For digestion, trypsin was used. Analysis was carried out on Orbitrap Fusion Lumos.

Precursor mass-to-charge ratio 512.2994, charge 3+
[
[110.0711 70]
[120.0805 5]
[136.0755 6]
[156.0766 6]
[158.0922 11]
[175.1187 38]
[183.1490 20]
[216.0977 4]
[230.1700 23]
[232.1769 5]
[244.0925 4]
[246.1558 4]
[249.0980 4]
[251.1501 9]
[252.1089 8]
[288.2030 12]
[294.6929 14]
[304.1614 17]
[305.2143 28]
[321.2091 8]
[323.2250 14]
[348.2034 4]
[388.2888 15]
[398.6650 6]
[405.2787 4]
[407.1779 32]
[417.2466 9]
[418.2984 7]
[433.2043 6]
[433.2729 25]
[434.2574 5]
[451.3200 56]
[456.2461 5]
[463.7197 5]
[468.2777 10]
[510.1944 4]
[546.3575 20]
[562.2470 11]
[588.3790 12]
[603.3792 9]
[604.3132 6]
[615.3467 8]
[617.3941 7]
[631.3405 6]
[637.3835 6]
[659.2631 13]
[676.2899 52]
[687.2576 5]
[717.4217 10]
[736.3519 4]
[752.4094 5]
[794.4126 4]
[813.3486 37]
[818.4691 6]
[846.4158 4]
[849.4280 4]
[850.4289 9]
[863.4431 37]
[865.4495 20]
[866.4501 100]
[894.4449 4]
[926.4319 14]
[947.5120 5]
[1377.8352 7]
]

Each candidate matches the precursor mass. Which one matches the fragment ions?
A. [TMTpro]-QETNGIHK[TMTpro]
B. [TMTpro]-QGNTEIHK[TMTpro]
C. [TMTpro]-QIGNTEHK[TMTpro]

The answer is [TMTpro]-QIGNTEHK[TMTpro], option C. b and y ions matched: 5 for A, 5 for B and 9 for C.

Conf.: 99%
Fragment matches: 451.3200: y1 +K[TMTpro], 588.3790: y2 +H, 294.6929: y2 2+, 433.2729: b1 +[TMTpro]-Q, 546.3575: b2 +I, 603.3792: b3 +G, 717.4217: b4 +N, 818.4691: b5 +T, 947.5120: b6 +E, 405.2787: a1, 110.0711: immonium H, 305.2143: tag ion